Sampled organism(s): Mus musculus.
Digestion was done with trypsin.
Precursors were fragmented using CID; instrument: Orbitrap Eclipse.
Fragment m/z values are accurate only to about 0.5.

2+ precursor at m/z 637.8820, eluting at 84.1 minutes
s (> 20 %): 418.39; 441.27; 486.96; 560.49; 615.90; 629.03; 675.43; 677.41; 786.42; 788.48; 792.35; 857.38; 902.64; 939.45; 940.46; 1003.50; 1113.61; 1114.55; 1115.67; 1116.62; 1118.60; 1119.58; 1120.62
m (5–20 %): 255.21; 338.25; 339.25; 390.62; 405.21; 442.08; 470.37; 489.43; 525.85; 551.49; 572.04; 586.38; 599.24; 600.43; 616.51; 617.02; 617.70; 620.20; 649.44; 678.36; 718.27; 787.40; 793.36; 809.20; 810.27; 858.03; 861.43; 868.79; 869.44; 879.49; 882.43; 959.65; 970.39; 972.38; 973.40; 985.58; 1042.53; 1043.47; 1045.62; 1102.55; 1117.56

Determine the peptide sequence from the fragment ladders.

The precursor appears at m/z 637.8820 with charge 2+; its neutral mass is 1273.749 Da.

y ions in order from the C-terminus, measured from water plus a proton (19.018):
y 486.96: +467.94 = a gap, left open
y 600.43: +113.47 = L/I
y 786.42: +185.99 = W
y 857.38: +70.96 = A
Delta (MH+ - last y): 417.38 = L/I with the terminal +304.21

Start at 1.007 (a proton) and follow the b series from the N-terminus:
b1 418.39: +417.38 = L/I with the terminal +304.21
b2 489.43: +71.04 = A
b3 675.43: +186.00 = W
b4 788.48: +113.05 = L/I
b5 902.64: +114.16 = N
b6 1003.50: +100.86 = T
Delta mass, final b ion to full peptide (MH+ minus water): 253.25 = possibly P + R (order not shown)

Sequence with mass gaps: [TMTpro]-LAWLNT(253.25 Da). Each L may be isoleucine.

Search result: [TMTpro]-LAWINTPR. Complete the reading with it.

253.25: PR, 253.154 by calculation
Total: 1273.747 Da calculated, 1273.749 Da from the precursor.

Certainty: confident
Peak annotations: y2-NH3 (255.21) | b1 (418.39) | y4 (486.96) | b2 (489.43) | y5 (600.43) | p-H2O²⁺ (629.03) | b3 (675.43) | y6 (786.42) | y6+i (787.40) | b4 (788.48) | y7 (857.38) | b5 (902.64) | b6-H2O (985.58) | b6 (1003.50)